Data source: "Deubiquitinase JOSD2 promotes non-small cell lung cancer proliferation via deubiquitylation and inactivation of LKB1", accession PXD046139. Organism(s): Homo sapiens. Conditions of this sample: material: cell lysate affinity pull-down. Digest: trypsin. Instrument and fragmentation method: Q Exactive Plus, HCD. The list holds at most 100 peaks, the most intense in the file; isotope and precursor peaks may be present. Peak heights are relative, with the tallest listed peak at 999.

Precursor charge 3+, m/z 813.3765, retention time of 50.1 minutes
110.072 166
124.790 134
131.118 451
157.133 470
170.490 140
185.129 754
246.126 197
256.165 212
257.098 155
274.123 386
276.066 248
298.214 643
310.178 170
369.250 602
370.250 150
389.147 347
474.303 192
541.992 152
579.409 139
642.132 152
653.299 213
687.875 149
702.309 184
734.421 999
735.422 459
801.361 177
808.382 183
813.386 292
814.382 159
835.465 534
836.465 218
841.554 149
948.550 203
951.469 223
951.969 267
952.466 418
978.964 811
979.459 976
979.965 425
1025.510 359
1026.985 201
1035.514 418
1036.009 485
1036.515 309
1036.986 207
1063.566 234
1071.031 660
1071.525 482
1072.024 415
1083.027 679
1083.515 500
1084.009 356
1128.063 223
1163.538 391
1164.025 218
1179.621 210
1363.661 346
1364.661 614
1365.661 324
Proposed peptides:
1. LC(+57.02)DFGSASHVADN(+0.98)DITPYLVSR [80%]
What each peak is:
ion	m/z
y(4)	474.303
y(6)	734.421
y(7)	835.465
y(8)	948.550
y(9)	1063.566
y(12)	1364.661
y(19) 2+	1025.510
y(20) 2+	1083.027
b(2)	274.123
b(3)	389.147
y(5)-H2O 2+	310.178
a(2)	246.126
parent 3+	813.386
immonium H	110.072
y(6) isotope	735.422
y(7) isotope	836.465
y(12) isotope	1365.661